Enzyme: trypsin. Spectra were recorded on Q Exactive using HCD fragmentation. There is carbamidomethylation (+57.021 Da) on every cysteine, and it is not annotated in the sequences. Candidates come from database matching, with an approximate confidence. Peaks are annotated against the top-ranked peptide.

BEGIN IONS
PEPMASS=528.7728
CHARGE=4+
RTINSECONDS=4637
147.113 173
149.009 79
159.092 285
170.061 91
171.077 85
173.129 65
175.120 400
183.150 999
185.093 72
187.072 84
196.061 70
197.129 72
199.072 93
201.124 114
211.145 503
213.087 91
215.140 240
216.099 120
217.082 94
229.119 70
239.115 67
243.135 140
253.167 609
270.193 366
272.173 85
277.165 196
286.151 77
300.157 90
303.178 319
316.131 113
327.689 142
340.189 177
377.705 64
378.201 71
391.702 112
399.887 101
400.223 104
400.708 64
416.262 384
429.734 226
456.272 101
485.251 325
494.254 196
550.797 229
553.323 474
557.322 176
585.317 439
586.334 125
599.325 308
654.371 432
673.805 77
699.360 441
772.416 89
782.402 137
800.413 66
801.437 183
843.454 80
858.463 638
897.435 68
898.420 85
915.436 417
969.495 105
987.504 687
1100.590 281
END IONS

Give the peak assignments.
175.120 y1 +R | 303.178 y2 +Q | 416.262 y3 +I | 553.323 y4 +H | 277.165 y4^2 | 654.371 y5 +T | 327.689 y5^2 | 801.437 y6 +F | 858.463 y7 +G | 429.734 y7^2 | 987.504 y8 +E | 494.254 y8^2 | 1100.590 y9 +L | 550.797 y9^2 | 599.325 y10^2 +P | 399.887 y10^3 | 270.193 b2 +IR | 456.272 b3 +W | 585.317 b4 +E | 699.360 b5 +N | 800.413 b6 +T | 400.708 b6^2 | 915.436 b7 +D | 286.151 y2-NH3 | 485.251 y8-H2O^2 | 253.167 b2-NH3 | 782.402 b6-H2O | 391.702 b6-H2O^2 | 557.322 a4 | 772.416 a6 | 183.150 internal PL-CO | 185.093 internal DP-CO | 187.072 internal EG | 199.072 internal TD-H2O | 211.145 internal PL | 213.087 internal DP | 215.140 internal LE-CO | 216.099 internal NT | 217.082 internal TD | 239.115 internal TH | 243.135 internal LE | 300.157 internal LEG | 316.131 internal WE | 340.189 internal PLE | 159.092 W immonium | 400.223 y10^3 isotope

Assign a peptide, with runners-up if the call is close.
IRWENTDPLEGFTHIQR (confidence 0.99)

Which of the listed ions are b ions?
b2, b3, b4, b5, b6 and b7.

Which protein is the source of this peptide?
Small heat shock protein-like protein (hsp_3, A0A2C9CGA0, Kuenenia stuttgartiensis), residues 4 to 20 (shared; other genes: 1).

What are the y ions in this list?
y1, y2, y3, y4, y5, y6, y7, y8, y9 and y10.